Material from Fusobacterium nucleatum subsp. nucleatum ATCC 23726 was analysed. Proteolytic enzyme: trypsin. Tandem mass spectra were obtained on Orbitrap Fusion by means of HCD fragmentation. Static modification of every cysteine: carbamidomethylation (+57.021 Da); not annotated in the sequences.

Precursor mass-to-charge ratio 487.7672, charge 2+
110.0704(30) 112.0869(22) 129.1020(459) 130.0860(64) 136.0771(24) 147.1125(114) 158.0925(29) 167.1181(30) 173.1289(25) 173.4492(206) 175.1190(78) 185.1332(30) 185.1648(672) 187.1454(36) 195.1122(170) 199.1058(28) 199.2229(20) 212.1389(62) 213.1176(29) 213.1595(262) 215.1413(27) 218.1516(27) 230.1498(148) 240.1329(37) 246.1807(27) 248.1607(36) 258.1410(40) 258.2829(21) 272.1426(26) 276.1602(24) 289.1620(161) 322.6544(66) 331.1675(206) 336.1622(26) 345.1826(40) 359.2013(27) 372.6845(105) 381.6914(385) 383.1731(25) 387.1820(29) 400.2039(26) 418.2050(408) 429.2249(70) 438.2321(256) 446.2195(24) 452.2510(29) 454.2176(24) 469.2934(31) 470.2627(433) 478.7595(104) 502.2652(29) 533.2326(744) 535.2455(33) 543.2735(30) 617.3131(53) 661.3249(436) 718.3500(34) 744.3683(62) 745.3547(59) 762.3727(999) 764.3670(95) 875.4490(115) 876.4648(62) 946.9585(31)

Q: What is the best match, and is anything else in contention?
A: VLTKDEGGR
Certainty: very strong, 99%

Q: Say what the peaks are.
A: 112.0869 imm(R-NH3), 158.0925 y1-NH3, 175.1190 y1, 185.1648 a2, 187.1454 LT-CO internal, 212.1389 TK-H2O internal, 213.1595 b2, 215.1413 LT internal, 230.1498 TK internal, 289.1620 y3, 322.6544 y6-NH3++, 331.1675 y6++, 372.6845 y7-H2O++, 381.6914 y7++, 418.2050 y4, 429.2249 y8-H2O++, 438.2321 y8++, 478.7595 prec-H2O++, 533.2326 y5, 661.3249 y6, 744.3683 y7-H2O, 745.3547 y7-NH3, 762.3727 y7, 875.4490 y8

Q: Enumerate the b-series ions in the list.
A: b2.

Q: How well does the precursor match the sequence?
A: The calculated m/z equals 487.7669; accordingly, the error equals +0.6 ppm.

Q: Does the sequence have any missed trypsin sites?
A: 1, after K4.